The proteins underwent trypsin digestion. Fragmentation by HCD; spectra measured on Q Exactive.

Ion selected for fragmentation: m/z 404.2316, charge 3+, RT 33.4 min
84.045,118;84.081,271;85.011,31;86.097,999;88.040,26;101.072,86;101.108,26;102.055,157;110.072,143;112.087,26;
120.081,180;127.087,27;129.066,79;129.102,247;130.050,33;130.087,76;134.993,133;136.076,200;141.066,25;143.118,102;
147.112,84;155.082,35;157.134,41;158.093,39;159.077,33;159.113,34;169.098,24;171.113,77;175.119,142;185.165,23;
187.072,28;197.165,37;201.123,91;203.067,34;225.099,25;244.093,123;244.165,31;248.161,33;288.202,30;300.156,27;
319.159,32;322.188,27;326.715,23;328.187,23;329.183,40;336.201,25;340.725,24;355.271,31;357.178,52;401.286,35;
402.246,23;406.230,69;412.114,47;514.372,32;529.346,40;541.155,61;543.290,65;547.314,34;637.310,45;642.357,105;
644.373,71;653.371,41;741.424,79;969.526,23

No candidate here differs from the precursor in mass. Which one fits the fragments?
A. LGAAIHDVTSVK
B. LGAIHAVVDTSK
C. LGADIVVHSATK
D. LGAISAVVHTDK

Option C: LGADIVVHSATK. Matched b and y ions per candidate: 3 for A, 3 for B, 9 for C and 4 for D.

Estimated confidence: firm, 99%
Interpreted peaks:
| m/z | ion |
|---|---|
| 86.097 | Imm-L/I |
| 84.081 | Imm-K-NH3 |
| 129.102 | y(1)-H2O |
| 110.072 | Imm-H |
| 244.093 | internal GAD |
| 642.357 | y(6) |
| 143.118 | a(2) |
| 147.112 | y(1) |
| 741.424 | y(7) |
| 171.113 | b(2) |
| 130.087 | y(1)-NH3 |
| 406.230 | y(4) |
| 543.290 | y(5) |
| 357.178 | b(4) |
| 329.183 | a(4) |
| 248.161 | y(2) |
| 300.156 | internal ADI |
| 101.108 | Imm-K |
| 88.040 | Imm-D |
| 336.201 | internal VVH |
| 328.187 | internal DIV |
| 969.526 | y(9) |